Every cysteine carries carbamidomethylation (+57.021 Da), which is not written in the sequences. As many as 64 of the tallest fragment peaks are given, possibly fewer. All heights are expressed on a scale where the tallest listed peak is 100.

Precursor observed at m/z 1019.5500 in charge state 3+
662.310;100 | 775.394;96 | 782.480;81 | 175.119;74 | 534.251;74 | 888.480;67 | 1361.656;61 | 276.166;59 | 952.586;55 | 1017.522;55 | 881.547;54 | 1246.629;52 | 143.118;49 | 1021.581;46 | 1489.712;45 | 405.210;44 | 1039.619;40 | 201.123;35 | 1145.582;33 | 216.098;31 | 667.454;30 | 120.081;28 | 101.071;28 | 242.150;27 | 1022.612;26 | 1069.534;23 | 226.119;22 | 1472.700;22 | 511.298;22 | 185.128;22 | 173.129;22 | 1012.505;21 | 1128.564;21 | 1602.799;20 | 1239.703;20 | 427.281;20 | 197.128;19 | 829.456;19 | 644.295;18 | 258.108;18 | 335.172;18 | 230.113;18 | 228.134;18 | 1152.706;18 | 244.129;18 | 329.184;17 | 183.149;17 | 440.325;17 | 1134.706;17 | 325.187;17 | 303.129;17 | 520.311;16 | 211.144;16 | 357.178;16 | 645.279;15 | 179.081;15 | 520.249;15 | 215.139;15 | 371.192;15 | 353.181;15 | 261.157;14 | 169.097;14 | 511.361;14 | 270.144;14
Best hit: (+42.01)-AIKLAKDVASLSSQLQDTQELLQEETR [weak]; else AIKLAK(+42.01)DVASLSSQLQDTQELLQEETR [weak]
Same sequence; the site is what is uncertain.
Protein match: Myosin-11 (MYH11, P35749) | Observed mass: 3055.628 Da
Assigned peaks, assuming the first: y1 (175.119); y2 (276.166); y3 (405.210); y4 (534.251); y5 (662.310); y6 (775.394); y7 (888.480); y8 (1017.522); y9 (1145.582); y10 (1246.629); y11 (1361.656); y12 (1489.712); y13 (1602.799); b6 (667.454); b7 (782.480); b8 (881.547); b9 (952.586); b10 (1039.619); b10^2 (520.311); b11 (1152.706); y5-H2O (644.295); y5-NH3 (645.279); y9-NH3 (1128.564); y12-NH3 (1472.700); internal-SL-CO (173.129); internal-LA (185.128); internal-SL (201.123); internal-SQ (216.098); internal-TQ (230.113); internal-QL (242.150); internal-KD (244.129); internal-QE (258.108); internal-SSQ (303.129); internal-SQL (329.184); internal-QEL-H2O (353.181); internal-LQD (357.178); internal-QEL (371.192); imm Q (101.071)

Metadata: Origin (species): Homo sapiens. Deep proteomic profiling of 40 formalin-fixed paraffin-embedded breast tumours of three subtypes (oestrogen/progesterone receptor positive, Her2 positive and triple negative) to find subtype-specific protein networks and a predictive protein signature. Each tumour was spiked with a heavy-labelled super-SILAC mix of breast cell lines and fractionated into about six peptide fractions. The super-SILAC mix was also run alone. Sample details: material: breast tumour tissue (FFPE) spiked with super-SILAC mix. The proteins had been digested by trypsin. Fragmented using HCD.